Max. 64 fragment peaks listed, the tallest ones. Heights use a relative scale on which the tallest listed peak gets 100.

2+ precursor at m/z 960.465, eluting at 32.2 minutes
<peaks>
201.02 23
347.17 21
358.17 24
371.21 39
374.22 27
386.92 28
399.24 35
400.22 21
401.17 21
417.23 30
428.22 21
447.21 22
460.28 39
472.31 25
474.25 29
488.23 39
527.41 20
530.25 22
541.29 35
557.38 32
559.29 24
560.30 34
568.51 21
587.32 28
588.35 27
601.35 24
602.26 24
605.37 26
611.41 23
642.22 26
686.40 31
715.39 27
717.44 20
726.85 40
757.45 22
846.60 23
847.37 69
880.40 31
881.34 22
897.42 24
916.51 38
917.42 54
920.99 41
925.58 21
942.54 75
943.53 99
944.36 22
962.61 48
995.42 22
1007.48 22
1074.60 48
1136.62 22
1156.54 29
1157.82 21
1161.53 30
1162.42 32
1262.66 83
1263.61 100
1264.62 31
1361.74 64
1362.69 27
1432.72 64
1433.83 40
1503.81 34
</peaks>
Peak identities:
347.17 y3 +TAR
460.28 y4 +L
1074.60 y10
1161.53 y11 +S
1262.66 y12 +T
1361.74 y13 +V
1432.72 y14 +A
1503.81 y15 +A
417.23 b4
488.23 b5 +A
559.29 b6 +A
846.60 b9 +VTS
399.24 b4-H2O
541.29 b6-H2O
942.54 b10-H2O
943.53 b10-NH3 or y9-NH3
1362.69 y13 isotope
1433.83 y14 isotope
Proposed peptide: TDSLAAVTSNDEANALTAR
Estimated probability: 0.90
Monoisotopic mass: 1918.9232 Da
Bonds covered: 8 of 18
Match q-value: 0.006
Measured neutral mass: 1918.915 Da
Order taken from the database: T1-L4, N10-A15, T17-R19

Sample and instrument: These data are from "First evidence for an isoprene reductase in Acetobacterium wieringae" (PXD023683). Sample details: organism: enrichment culture (Acetobacterium wieringae and Comamonas sp.); material: cells; medium: H2/bicarbonate minimal medium; treatment: no isoprene; time: 10 days. The proteins had been digested by trypsin. These are HCD spectra acquired on Orbitrap Fusion Lumos. Fragment m/z values are accurate only to about 0.5.